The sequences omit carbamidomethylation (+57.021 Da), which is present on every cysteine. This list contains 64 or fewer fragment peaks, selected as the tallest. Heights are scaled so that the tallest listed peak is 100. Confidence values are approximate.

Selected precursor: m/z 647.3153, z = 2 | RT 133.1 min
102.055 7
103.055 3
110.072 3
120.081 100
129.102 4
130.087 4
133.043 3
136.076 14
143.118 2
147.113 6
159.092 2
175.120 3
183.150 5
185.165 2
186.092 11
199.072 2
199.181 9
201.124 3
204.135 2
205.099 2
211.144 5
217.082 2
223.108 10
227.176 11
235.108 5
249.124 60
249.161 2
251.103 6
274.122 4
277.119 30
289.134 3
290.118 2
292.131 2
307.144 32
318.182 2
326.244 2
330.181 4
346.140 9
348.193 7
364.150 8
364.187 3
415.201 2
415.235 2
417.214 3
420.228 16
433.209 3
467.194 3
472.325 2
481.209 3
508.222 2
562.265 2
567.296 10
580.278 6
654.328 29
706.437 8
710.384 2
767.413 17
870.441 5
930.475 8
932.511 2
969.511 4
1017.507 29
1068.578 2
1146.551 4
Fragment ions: 120.081 = imm. F, 249.124 = a2, 307.144 = y2, 277.119 = b2, 1017.507 = y8, 654.328 = y5, 767.413 = y6, 420.228 = y3, 136.076 = imm. Y, 567.296 = y4, 223.108 = internal-SY-CO, 346.140 = b3-H2O, 364.150 = b3, 930.475 = y7, 348.193 = internal-ISF, 102.055 = imm. E, 251.103 = internal-SY, 147.113 = y1, 235.108 = internal-SF, 274.122 = internal-LC, 330.181 = internal-ISF-H2O, 129.102 = y1-H2O, 1146.551 = y9, 130.087 = y1-NH3, 289.134 = y2-H2O, 133.043 = imm. C(cam), 364.187 = internal-SYI, 201.124 = internal-IS, 199.072 = internal-ES-H2O, 217.082 = internal-ES, 290.118 = y2-NH3, 508.222 = internal-SFLC
Sequence: FESYISFLCK [very strong]
Share of listed intensity explained: 79% | Bond coverage: 9 of 9 | Source protein: Keratin, type II cytoskeletal 2 oral (KRT76, Q01546) | Residues: 234-243 | Taxon: Homo sapiens | Neutral mass: 1292.616 Da

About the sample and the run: Sample: Homo sapiens. How were the ions fragmented? By HCD.